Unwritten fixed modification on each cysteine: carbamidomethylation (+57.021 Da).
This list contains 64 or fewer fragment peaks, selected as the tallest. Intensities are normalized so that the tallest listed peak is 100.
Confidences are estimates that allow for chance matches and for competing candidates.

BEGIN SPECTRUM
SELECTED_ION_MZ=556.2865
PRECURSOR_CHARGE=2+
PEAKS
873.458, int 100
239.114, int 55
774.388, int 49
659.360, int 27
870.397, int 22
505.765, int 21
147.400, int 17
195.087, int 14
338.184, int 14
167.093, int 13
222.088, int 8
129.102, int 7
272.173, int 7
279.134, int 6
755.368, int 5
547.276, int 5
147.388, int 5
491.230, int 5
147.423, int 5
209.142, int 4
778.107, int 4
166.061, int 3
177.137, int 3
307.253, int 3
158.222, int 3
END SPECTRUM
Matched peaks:
659.360 → y5
873.458 → y7
505.765 → y8²⁺
239.114 → b2
338.184 → b3
774.388 → b7
547.276 → precursor-H2O²⁺
Potential peptides:
1. THVDALHYR, 99%
Mods: none | Precursor mass error: +1.3 ppm | Bond coverage: 5 of 8

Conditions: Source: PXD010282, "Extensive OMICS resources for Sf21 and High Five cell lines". Species in the dataset: Spodoptera frugiperda and Trichoplusia ni. Sample details: strain: High Five; material: cells; extract: tryptic peptides, high pH reversed-phase prefractionated; method: MaxQuant Andromeda peak list, HCD FTMS. Cleavage enzyme: trypsin. Charge deconvolution was applied to those fragments whose charge was readable.